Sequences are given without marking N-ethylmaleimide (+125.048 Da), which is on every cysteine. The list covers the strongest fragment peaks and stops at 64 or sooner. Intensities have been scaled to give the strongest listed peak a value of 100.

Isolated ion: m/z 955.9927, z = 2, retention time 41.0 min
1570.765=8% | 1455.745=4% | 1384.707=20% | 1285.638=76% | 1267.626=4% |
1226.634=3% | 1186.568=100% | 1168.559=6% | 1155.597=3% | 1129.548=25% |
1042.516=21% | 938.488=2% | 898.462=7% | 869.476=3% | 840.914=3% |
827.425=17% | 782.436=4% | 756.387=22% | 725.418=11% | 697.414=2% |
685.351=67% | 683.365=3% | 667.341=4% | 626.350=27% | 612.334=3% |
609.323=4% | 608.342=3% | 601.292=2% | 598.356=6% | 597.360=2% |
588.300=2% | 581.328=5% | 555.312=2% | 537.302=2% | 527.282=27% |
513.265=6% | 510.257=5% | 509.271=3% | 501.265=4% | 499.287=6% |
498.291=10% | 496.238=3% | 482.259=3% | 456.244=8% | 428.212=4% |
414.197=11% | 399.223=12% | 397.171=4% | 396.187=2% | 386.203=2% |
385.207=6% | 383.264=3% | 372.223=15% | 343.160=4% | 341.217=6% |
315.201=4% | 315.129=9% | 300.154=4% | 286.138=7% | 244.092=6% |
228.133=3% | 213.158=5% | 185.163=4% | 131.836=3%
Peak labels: 315.201 -> y3, 372.223 -> y4, 501.265 -> y5, 588.300 -> y6, 685.351 -> y7, 756.387 -> y8, 827.425 -> y9, 898.462 -> y10, 1042.516 -> y12, 1129.548 -> y13, 1186.568 -> y14, 1285.638 -> y15, 1384.707 -> y16, 1455.745 -> y17, 1570.765 -> y18, 213.158 -> b2, 341.217 -> b3, 456.244 -> b4, 527.282 -> b5, 626.350 -> b6, 725.418 -> b7, 782.436 -> b8, 869.476 -> b9, 1155.597 -> b13, 1226.634 -> b14, 667.341 -> y7-H2O, 1168.559 -> y14-H2O, 1267.626 -> y15-H2O, 840.914 -> y19-H2O++, 509.271 -> b5-H2O, 510.257 -> b5-NH3, 608.342 -> b6-H2O, 609.323 -> b6-NH3, 938.488 -> b10-H2O, 185.163 -> a2, 499.287 -> a5, 598.356 -> a6, 228.133 -> internal VQ, 244.092 -> internal QD, 286.138 -> internal DAV, 315.129 -> internal QDA, 343.160 -> internal VQD, 385.207 -> internal DAVV, 414.197 -> internal VQDA
Possible peptides:
1. LVQDAVVGSSGAAAPSEGPAK 99%
Formula: C81H135N23O30
Calculated mass: 1909.9745 Da
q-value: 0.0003
Precursor neutral mass: 1909.971 Da
Order not shown by the fragments: L1-V2, S10-G11, P19-K21

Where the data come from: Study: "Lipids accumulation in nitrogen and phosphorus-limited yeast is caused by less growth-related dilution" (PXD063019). Species in the dataset: Yarrowia lipolytica and Rhodotorula toruloides. Sample conditions: strain: IFO0880; material: cells; method: label-free data-dependent acquisition, Orbitrap Fusion Lumos. Proteins were subjected to digestion with trypsin. The peptide ions were fragmented by HCD.